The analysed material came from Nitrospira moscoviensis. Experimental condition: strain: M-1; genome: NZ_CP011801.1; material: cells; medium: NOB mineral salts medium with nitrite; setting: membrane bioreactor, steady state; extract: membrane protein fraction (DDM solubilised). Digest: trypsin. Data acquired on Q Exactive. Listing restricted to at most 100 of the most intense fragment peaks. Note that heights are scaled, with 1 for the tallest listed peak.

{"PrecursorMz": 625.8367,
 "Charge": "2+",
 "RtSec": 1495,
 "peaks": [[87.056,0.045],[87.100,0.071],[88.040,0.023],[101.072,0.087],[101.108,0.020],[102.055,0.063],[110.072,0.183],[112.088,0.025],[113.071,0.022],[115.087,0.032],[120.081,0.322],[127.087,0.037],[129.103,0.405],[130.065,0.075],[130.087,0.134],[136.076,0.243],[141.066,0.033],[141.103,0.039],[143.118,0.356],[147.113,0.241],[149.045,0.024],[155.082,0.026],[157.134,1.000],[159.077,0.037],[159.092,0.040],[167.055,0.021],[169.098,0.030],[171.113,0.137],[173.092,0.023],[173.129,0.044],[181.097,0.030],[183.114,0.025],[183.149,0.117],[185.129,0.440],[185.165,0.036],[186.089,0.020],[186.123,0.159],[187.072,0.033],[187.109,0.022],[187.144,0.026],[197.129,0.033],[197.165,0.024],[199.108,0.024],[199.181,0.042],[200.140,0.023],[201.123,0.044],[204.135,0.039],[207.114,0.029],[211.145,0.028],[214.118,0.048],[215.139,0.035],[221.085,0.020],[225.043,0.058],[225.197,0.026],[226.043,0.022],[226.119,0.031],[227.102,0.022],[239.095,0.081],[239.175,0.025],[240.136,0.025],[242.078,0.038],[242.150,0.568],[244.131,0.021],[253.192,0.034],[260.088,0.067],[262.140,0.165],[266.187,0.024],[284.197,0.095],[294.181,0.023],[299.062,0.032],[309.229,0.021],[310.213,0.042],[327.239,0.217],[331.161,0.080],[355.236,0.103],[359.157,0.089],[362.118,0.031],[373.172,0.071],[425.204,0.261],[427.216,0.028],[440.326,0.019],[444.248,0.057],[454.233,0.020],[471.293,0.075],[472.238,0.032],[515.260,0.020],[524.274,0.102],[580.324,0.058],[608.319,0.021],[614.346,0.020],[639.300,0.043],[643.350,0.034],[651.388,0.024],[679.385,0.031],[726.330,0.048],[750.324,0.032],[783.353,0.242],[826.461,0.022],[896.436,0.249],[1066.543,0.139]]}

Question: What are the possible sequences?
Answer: AIGILGSDVYDK - confident, 99%

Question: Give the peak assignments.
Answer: y(1)+ 147.113, y(2)+ 262.140, y(3)+ 425.204, y(4)+ 524.274, y(5)+ 639.300, y(6)+ 726.330, y(7)+ 783.353, y(8)+ 896.436, y(10)+ 1066.543, b(2)+ 185.129, b(3)+ 242.150, b(4)+ 355.236, b(9)+ 826.461, y(1)-H2O+ 129.103, y(1)-NH3+ 130.087, y(2)-H2O+ 244.131, a(2)+ 157.134, a(4)+ 327.239, int IG-CO 143.118, int IG 171.113, int GSD-H2O 242.078, int GSD 260.088, int IGI 284.197, int GSDV 359.157, int LGSD 373.172, D immonium 88.040, K immonium 101.108, Y immonium 136.076